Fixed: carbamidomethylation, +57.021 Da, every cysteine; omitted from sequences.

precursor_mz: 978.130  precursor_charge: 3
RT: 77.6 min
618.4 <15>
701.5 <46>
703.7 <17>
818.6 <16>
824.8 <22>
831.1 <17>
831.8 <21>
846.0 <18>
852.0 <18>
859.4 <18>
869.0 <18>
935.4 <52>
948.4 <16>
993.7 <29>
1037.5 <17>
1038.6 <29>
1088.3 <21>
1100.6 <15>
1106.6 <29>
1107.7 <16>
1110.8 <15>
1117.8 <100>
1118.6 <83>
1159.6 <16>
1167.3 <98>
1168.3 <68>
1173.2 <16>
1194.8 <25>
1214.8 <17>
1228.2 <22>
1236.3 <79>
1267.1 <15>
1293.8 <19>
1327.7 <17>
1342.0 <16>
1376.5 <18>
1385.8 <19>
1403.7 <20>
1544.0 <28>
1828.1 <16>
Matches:
1) EGYLHVCSNGLCCYLLYERPTLSK [90%]
Molecular formula: C128H198N34O39S3
Calculated monoisotopic mass: 2931.3718 Da
Backbone bonds with an ion: 10 of 23
Source protein: Biotinidase (BTD, P43251)
Location: 412-435
Organism: Homo sapiens
Precursor neutral mass: 2931.368 Da
Peak identities:
m/z 701.5: y6
m/z 993.7: y8
m/z 1106.6: y9
m/z 852.0: y13^2
m/z 1037.5: y17^2
m/z 1117.8: y18^2
m/z 1167.3: y19^2
m/z 935.4: y23^3
m/z 859.4: b7
m/z 1194.8: b19^2
m/z 1293.8: b21^2
m/z 1100.6: b10-17
m/z 1107.7: y9+i

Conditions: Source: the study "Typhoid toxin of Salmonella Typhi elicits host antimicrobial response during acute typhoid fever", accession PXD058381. Sample from Homo sapiens. Digestion protease: trypsin. Data were collected with CID fragmentation on LTQ Orbitrap Elite. Low-resolution MS/MS; allow 0.5 m/z on fragment masses.